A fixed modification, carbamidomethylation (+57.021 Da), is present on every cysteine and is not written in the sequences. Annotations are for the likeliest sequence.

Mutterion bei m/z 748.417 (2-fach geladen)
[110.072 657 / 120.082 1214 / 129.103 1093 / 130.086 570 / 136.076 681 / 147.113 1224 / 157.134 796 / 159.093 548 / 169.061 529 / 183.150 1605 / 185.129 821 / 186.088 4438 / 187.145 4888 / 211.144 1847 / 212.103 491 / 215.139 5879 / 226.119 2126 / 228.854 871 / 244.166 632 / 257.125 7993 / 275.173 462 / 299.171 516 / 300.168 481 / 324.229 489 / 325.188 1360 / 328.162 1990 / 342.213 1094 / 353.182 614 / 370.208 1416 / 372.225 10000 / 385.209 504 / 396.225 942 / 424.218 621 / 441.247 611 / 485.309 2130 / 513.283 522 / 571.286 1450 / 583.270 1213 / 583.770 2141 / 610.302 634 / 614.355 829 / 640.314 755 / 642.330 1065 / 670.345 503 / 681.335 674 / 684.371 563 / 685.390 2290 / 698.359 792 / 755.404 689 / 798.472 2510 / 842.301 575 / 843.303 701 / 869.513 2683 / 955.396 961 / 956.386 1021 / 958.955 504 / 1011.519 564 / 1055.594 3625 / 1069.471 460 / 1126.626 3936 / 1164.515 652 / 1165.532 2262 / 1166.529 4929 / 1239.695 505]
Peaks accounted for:
147.113,y1 +K
275.173,y2 +Q
372.225,y3 +P
485.309,y4 +I
614.355,y5 +Q[Deamidated]
685.390,y6 +A
798.472,y7 +L
869.513,y8 +A
1055.594,y9 +W
1126.626,y10 +A
186.088,b2 +AN
257.125,b3 +A
370.208,b4 +I
441.247,b5 +A
698.359,b7 +WA
1011.519,b10 +LAQ[Deamidated]
129.103,y1-18
130.086,y1-17
169.061,b2-17
353.182,b4-17
424.218,b5-17
610.302,b6-17
681.335,b7-17
342.213,a4
157.134,int. AI-28
183.150,int. IP-28
185.129,int. AI
211.144,int. IP
226.119,int. PQ
299.171,int. NAI
385.209,int. ALAQ[Deamidated]
159.093,imm. W
Candidate sequences:
* ANAIAWALAQ[Deamidated]IPQK | very strong
Molecular formula: C69H110N18O19
Monoisotopic mass: 1494.8195 Da
Explained intensity: 59%
Bond coverage: 12 of 13
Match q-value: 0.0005
Neutral mass: 1494.819 Da
Order not shown by the fragments: A1-N2

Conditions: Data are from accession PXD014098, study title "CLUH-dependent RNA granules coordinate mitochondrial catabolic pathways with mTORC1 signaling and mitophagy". organism=Mus musculus. Conditions of this sample: material: primary hepatocytes; genotype: liver-specific Cluh knockout. Digested with trypsin. Fragmentation by HCD; spectra measured on Q Exactive.